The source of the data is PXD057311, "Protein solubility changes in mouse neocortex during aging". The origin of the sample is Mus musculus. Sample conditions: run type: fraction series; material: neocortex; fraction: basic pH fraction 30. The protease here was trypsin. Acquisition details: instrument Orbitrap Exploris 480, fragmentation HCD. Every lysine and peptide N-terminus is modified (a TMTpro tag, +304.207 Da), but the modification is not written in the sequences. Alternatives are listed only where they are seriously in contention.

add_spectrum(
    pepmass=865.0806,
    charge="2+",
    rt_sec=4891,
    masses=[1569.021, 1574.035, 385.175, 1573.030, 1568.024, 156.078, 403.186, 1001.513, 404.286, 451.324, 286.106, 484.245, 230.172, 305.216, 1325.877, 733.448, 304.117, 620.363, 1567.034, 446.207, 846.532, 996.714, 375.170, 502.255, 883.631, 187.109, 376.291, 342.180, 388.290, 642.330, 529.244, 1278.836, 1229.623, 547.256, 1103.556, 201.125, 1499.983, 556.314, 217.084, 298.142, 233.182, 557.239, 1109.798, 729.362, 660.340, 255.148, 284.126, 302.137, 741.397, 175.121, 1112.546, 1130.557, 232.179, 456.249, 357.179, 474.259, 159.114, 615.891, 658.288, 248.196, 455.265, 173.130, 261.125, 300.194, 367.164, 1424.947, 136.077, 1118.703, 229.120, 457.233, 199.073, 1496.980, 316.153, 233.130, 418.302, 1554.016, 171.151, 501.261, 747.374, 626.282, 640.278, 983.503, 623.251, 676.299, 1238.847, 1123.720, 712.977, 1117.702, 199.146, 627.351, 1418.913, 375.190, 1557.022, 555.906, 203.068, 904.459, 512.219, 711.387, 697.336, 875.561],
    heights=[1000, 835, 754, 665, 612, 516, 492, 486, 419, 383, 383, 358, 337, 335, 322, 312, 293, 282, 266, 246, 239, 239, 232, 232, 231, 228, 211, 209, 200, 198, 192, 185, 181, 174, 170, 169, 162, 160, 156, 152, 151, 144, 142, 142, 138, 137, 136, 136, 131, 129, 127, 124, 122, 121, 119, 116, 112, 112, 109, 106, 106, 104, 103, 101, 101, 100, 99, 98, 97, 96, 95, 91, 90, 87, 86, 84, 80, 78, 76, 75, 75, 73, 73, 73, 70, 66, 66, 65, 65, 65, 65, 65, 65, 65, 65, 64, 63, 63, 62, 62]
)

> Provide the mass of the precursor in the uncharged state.
1728.147 Da; that is (m/z − 1.00728) times 2.

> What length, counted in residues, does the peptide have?
Number of residues: 7.

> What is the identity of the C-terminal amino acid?
Lysine, written K.

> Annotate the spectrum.
y1 +K = 451.324 | y2 +K = 883.631 | y3 +L = 996.714 | y4 +I = 1109.798 | y5 +E = 1238.847 | y6 +S = 1325.877 | b1 +V = 404.286 | b3 +SE = 620.363 | b4 +I = 733.448 | b5 +L = 846.532 | b6 +K = 1278.836 | a1 = 376.291 | cleaved tag = 305.216

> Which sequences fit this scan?
VSEILKK [0.90]; or VSEIIKK [0.05]

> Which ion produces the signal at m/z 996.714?
The ion y3 gives the peak at m/z 996.714; it corresponds to the last 3 residues (LKK), charge 1+.

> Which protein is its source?
480-kDa ankyrinG (Ank3, W6PPR4), residues 1957 to 1963 (not unique: other genes encoding it, 1).